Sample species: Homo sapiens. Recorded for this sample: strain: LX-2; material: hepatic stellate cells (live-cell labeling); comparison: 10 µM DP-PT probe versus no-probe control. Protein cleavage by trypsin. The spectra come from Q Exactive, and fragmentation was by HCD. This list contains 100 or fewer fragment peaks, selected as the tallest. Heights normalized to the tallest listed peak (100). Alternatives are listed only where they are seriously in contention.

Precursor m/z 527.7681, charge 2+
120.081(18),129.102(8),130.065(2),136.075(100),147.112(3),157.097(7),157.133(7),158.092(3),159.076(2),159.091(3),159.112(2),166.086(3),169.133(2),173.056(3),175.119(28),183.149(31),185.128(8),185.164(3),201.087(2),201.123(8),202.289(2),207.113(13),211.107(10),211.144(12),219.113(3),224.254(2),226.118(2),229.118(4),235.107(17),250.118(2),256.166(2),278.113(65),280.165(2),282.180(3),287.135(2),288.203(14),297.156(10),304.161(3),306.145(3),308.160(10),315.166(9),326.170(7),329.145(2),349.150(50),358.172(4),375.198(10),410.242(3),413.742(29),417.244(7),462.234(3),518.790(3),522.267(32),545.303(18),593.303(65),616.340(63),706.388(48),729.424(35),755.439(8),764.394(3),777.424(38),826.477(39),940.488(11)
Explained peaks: imm(F) = 120.081 | imm(Y) = 136.075 | internal AL-CO = 157.133 | y1-NH3+ = 158.092 | y1+ = 175.119 | internal AL = 185.128 | internal AE = 201.087 | internal YA-CO = 207.113 | internal AF = 219.113 | internal YA = 235.107 | a2+ = 250.118 | internal ALA = 256.166 | b2+ = 278.113 | y2-NH3+ = 287.135 | y5++ = 297.156 | y2+ = 304.161 | b3+ = 349.150 | y3-NH3+ = 358.172 | y3+ = 375.198 | b4+ = 462.234 | y4+ = 522.267 | y5+ = 593.303 | y6+ = 706.388 | y7+ = 777.424 | y8+ = 940.488
Hits:
1) [Carbamyl]-AYALAFAER: 0.85
Modifications: carbamylation on the N-terminus
Formula: C48H71N13O14
Explained intensity: 60%
Bonds covered: 8 of 8
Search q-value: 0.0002
From protein: Peroxisomal multifunctional enzyme type 2 (HSD17B4, P51659)
Location: 24-32
Taxon: Homo sapiens
Measured neutral mass: 1053.522 Da